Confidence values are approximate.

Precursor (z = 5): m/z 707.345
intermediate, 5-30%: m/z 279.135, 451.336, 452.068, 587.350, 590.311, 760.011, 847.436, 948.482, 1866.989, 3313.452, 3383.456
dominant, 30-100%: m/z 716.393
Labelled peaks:
- y5, 587.35
- y6, 716.39
- y7, 847.44
- y8, 948.48
Match: DKDHGTYELALELLKDELEDEQTMEDILAR, possible
Neutral mass: 3531.689 Da

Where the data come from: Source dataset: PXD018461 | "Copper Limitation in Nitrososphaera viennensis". The sample was taken from Nitrososphaera viennensis EN76. The sample: strain: EN76; material: cells; treatment: copper limitation (TETA chelator); time: 13 days; extract: TRIzol protein extract. Digestion: trypsin. For these measurements the instrument was Q Exactive Plus. Processing: isotope clusters collapsed and converted to charge 1; other peaks left as measured.